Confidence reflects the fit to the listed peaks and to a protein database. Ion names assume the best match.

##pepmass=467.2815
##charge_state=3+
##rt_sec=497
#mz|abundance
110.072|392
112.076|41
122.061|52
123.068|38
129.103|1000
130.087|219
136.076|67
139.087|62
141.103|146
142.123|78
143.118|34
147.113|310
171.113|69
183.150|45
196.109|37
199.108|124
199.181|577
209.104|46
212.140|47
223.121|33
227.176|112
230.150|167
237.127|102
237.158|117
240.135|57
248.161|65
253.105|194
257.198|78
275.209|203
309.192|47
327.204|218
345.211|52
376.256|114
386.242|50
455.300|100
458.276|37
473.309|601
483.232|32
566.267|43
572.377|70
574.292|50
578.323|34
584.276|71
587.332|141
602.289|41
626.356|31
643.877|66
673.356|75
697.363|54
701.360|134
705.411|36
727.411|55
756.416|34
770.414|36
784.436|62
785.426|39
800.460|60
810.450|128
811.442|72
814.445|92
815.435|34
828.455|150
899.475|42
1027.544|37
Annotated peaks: 129.10 -> y_1-H2O | 130.09 -> y_1-NH3 | 147.11 -> y_1 | 171.11 -> int PT-CO | 199.11 -> int PT | 199.18 -> a_2 | 212.14 -> int TK-H2O | 227.18 -> b_2 | 230.15 -> int TK | 237.16 -> y_4²⁺ | 257.20 -> y_2-H2O | 275.21 -> y_2 | 309.19 -> int PTK-H2O | 327.20 -> int PTK | 376.26 -> y_3 | 455.30 -> y_4-H2O | 473.31 -> y_4 | 572.38 -> y_5 | 578.32 -> y_10-H2O²⁺ | 587.33 -> y_10²⁺ | 643.88 -> y_11²⁺ | 727.41 -> b_6 | 800.46 -> a_7 | 810.45 -> b_7-H2O | 828.46 -> b_7
Suggested sequence: LIERNTTVPTKK
Confidence: firm
Modifications: none; Theoretical neutral mass: 1398.8195 Da; Share of listed intensity explained: 65%; Bonds covered: 8 of 11; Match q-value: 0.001; Protein match: Chaperone protein DnaK (dnaK, A0A0K2GDF1); Location: 406-417; Observed mass: 1398.823 Da

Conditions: Taxon: Nitrospira moscoviensis. Recorded for this sample: strain: M-1; genome: NZ_CP011801.1; material: cells; medium: NOB mineral salts medium with nitrite; setting: membrane bioreactor, steady state; extract: membrane protein fraction (DDM solubilised). The protease here was trypsin. Spectra were acquired on Q Exactive.